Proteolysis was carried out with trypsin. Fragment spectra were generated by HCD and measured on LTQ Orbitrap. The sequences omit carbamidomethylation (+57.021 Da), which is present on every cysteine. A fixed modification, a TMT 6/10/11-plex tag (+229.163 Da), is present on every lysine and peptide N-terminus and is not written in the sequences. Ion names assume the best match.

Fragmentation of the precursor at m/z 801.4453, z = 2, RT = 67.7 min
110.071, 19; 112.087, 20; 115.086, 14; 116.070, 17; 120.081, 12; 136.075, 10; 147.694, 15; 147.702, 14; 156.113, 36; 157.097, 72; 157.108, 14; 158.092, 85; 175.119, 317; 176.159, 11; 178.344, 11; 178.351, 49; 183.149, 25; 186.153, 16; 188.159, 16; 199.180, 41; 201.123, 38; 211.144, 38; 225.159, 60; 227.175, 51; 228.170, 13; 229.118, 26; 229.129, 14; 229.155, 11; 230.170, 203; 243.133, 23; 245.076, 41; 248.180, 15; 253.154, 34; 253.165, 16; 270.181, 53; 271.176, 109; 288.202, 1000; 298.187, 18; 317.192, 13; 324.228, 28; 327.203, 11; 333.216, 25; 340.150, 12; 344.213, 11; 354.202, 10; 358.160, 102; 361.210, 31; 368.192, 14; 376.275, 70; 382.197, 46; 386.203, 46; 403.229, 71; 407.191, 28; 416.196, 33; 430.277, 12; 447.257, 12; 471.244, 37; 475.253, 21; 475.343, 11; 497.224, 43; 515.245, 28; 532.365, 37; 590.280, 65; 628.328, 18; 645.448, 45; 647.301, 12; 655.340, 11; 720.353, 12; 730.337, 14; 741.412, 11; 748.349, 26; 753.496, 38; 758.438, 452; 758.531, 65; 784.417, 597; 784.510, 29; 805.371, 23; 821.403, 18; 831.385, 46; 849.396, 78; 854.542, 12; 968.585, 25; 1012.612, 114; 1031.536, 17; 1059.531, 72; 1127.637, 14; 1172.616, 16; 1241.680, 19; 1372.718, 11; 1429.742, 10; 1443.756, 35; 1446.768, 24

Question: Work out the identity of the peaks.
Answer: 175.119 (y1) | 317.192 (y3) | 430.277 (y4) | 753.496 (y7) | 854.542 (y8) | 1012.612 (y10) | 1127.637 (y11) | 1241.680 (y12) | 361.210 (b1) | 475.253 (b2) | 590.280 (b3) | 647.301 (b4) | 748.349 (b5) | 849.396 (b6) | 1059.531 (b8) | 1172.616 (b9) | 157.108 (y1-H2O) | 158.092 (y1-NH3) | 229.129 (y2-NH3) | 730.337 (b5-H2O) | 831.385 (b6-H2O) | 333.216 (a1) | 447.257 (a2) | 720.353 (a5) | 821.403 (a6) | 1031.536 (a8) | 324.228 (internal-PLI) | 112.087 (Imm-R-NH3) | 230.170 (tag ion)

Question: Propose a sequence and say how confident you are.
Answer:
1. MNDGTTPLILAAR, 99%

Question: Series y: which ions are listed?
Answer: y1, y3, y4, y7, y8, y10, y11 and y12.

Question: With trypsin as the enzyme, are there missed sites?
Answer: No site was missed.

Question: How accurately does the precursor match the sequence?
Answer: Taking 801.4478 as the calculated m/z, the error equals -3.1 ppm.